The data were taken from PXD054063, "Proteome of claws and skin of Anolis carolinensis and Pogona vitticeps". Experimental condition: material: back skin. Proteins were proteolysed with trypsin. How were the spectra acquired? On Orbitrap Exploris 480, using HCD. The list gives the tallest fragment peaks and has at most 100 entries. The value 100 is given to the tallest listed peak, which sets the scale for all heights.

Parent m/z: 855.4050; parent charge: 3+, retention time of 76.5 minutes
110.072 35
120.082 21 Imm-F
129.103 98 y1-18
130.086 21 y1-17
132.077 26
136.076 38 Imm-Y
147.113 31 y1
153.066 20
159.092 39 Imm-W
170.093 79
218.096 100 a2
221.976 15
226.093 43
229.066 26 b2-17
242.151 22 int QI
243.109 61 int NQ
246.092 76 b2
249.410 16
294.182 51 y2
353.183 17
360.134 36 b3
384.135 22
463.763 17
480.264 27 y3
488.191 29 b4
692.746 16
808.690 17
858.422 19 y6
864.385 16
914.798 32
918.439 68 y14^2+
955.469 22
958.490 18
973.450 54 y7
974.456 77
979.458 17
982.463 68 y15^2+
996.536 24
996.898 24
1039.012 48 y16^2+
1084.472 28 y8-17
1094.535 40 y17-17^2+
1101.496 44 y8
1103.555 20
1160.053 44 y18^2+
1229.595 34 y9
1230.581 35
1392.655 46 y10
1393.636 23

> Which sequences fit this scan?
NMNQIQSENLYKQDYNTWFK
Probability correct: 0.99

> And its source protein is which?
Nebulin isoform X1 (NEB, A0ABM5F1Q5, Pogona vitticeps), residues 1422 to 1441.